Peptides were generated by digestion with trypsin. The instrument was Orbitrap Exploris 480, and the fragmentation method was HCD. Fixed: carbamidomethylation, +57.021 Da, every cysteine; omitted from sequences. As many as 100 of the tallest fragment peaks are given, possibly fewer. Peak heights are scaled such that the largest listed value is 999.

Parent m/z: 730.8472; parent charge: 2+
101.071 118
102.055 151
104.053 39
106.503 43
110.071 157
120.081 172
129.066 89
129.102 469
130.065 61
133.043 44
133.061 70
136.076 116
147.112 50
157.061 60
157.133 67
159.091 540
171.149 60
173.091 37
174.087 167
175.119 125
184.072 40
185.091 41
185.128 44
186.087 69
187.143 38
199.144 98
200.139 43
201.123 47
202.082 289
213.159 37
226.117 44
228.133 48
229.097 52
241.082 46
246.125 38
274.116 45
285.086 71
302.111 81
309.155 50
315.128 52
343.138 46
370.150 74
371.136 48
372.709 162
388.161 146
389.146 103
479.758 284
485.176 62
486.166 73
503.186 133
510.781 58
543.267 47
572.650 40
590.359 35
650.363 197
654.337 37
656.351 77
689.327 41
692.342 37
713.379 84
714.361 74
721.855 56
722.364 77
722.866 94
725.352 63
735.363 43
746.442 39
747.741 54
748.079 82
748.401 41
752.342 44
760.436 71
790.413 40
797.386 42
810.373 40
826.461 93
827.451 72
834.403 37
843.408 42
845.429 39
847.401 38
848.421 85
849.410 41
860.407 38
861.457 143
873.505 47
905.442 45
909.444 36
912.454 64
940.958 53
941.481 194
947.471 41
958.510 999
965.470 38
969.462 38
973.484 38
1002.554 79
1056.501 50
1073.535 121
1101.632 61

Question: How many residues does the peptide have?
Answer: Residues: 13.

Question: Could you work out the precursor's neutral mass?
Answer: (m/z − 1.00728) × 2 = 1459.680 Da.

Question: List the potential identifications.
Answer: NSWDPPNPHIGIN
ID confidence: 99%
Other contenders: none

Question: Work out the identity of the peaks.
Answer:
  133.061 y1
  650.363 y6
  861.457 y8
  958.510 y9
  479.758 y9^2
  1073.535 y10
  202.082 b2
  388.161 b3
  503.186 b4
  228.133 y2-H2O
  941.481 y9-NH3
  1056.501 y10-NH3
  184.072 b2-H2O
  370.150 b3-H2O
  371.136 b3-NH3
  485.176 b4-H2O
  486.166 b4-NH3
  174.087 a2
  246.125 int(SW-CO)
  274.116 int(SW)
  302.111 int(WD)
  309.155 int(PPN)
  389.146 int(SWD)
  543.267 int(PPNPH)
  656.351 int(PPNPHI)
  110.071 immonium H
  159.091 immonium W

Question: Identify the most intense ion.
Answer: Ion: y9. m/z: 958.510. Corresponds to the last 9 residues (PPNPHIGIN), charge 1+.

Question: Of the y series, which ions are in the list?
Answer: y1, y6, y8, y9 and y10.